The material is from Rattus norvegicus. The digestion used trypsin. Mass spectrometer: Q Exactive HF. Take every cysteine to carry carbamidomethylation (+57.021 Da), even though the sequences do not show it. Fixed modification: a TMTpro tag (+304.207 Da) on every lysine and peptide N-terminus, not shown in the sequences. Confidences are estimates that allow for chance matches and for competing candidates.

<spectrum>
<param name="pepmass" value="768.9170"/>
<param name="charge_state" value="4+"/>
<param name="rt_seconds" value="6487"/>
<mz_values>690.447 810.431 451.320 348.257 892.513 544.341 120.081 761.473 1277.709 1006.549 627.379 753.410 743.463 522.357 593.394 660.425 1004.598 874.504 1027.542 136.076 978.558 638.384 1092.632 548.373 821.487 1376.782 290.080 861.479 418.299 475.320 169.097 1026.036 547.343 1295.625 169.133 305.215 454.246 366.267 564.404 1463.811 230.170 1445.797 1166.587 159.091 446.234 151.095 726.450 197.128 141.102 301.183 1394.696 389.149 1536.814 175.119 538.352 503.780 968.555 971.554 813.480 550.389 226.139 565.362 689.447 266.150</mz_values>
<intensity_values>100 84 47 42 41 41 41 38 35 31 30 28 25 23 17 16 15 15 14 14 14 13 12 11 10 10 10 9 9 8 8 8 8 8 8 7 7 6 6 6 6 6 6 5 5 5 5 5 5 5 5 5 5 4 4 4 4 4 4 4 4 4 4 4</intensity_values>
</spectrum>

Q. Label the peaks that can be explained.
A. y1+ (451.32), y2+ (522.36), y3+ (593.39), y4+ (690.45), y5+ (821.49), y6+ (968.56), b1+ (418.30), b2+ (547.34), b3+ (660.43), b4+ (761.47), b5+ (892.51), b7+ (1092.63), b9+ (1277.71), b10+ (1376.78), b11+ (1463.81), b4-H2O+ (743.46), b5-H2O+ (874.50), b11-H2O+ (1445.80), int(PA-CO) (141.10), int(PA) (169.10), immonium F (120.08), immonium Y (136.08), whole tag (305.22)

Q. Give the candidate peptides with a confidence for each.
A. LEITMLSQGVSMLYSFFMPAAK (confidence 99%)

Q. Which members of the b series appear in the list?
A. b1, b2, b3, b4, b5, b7, b9, b10 and b11.

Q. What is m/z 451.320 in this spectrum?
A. Identity of m/z 451.320: y1+ - the last residue (K), charge 1+.

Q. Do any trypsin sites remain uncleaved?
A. It has none.